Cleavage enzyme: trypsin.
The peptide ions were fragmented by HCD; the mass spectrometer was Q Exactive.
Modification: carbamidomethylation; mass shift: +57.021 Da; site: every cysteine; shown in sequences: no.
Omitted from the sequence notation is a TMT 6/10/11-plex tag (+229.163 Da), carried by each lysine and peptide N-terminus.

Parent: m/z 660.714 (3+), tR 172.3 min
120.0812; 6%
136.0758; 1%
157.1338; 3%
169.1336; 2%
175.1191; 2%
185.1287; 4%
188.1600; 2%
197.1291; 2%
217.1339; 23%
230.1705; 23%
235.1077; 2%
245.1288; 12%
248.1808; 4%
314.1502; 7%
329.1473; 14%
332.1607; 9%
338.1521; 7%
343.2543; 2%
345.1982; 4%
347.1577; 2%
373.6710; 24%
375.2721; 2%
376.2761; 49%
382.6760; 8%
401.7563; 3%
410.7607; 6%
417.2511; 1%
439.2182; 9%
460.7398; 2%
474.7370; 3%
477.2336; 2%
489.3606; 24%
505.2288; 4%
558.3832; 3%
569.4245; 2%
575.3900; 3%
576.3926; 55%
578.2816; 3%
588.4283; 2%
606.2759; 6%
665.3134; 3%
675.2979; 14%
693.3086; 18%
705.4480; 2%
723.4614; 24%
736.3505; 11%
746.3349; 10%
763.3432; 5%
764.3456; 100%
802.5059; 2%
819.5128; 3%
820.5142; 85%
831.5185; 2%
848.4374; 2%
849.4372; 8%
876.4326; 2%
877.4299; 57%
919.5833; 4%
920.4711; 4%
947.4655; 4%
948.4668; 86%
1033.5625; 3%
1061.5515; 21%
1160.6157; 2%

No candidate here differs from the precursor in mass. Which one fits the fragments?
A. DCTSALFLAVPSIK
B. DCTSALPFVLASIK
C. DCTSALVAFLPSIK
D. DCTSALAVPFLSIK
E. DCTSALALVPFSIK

Choose E, DCTSALALVPFSIK.

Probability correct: 0.99
Peak labels: y1 = 376.28, y2 = 489.36, y3 = 576.39, y4 = 723.46, y5 = 820.51, y5²⁺ = 410.76, y6 = 919.58, b1 = 345.20, b2 = 505.23, b3 = 606.28, b4 = 693.31, b5 = 764.35, b6 = 877.43, b7 = 948.47, b8 = 1061.55, b9 = 1160.62, y3-H2O = 558.38, y4-H2O = 705.45, y5-H2O = 802.51, y5-H2O²⁺ = 401.76, b4-H2O = 675.30, b5-H2O = 746.33, a2 = 477.23, a3 = 578.28, a4 = 665.31, a5 = 736.35, a6 = 849.44, a7 = 920.47, a8 = 1033.56, internal AL-CO = 157.13, internal VP-CO = 169.13, internal AL = 185.13, internal VP = 197.13, internal PF-CO = 217.13, internal FS = 235.11, internal PF = 245.13, internal PFS-H2O = 314.15, internal PFS = 332.16, imm. F = 120.08, whole tag = 230.17